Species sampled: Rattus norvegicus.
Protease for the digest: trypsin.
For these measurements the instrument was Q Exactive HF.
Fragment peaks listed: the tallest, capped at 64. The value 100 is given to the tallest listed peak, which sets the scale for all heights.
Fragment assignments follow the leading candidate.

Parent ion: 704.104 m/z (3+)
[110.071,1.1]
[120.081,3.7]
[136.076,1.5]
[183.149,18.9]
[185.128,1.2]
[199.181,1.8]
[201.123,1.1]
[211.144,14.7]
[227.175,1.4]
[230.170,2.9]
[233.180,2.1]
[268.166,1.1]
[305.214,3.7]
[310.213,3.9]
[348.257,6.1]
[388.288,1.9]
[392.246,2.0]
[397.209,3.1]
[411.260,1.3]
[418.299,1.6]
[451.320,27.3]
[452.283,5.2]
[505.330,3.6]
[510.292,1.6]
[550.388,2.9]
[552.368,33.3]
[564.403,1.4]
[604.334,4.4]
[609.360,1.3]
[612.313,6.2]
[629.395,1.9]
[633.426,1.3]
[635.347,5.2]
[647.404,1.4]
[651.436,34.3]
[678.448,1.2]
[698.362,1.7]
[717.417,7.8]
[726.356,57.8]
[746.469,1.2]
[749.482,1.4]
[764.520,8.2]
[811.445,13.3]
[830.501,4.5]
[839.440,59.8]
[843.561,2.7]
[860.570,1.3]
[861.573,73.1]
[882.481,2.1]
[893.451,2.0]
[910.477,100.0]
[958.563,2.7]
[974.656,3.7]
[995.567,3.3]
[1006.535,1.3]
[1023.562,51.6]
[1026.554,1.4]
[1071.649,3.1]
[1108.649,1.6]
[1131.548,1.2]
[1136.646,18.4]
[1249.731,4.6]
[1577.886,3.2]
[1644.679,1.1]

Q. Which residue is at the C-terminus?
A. Residue: lysine (K).

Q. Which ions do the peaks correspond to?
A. Imm-F (120.08), internal LP-CO (183.15), internal LA (185.13), internal LL-CO (199.18), internal VT (201.12), internal LP (211.14), internal LL (227.18), tag ion (305.21), internal PIV (310.21), internal PIVT (411.26), y_1 (451.32), b_1 (452.28), y_2 (552.37), b_2 (612.31), y_3-H2O (633.43), y_3 (651.44), a_3 (698.36), b_3 (726.36), y_4 (764.52), a_4 (811.45), b_4 (839.44), y_5-H2O (843.56), y_5 (861.57), a_5 (882.48), b_5-NH3 (893.45), b_5 (910.48), y_6 (974.66), a_6 (995.57), b_6-NH3 (1006.54), b_6 (1023.56), a_7 (1108.65), b_7 (1136.65), b_8 (1249.73)

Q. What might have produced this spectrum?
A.
* [+304.2071]-FC[+57.0215]NLALLLPIVTK[+304.2071], probability 99%

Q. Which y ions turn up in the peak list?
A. y1, y2, y3, y4, y5 and y6.

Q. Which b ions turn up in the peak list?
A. b1, b2, b3, b4, b5, b6, b7 and b8.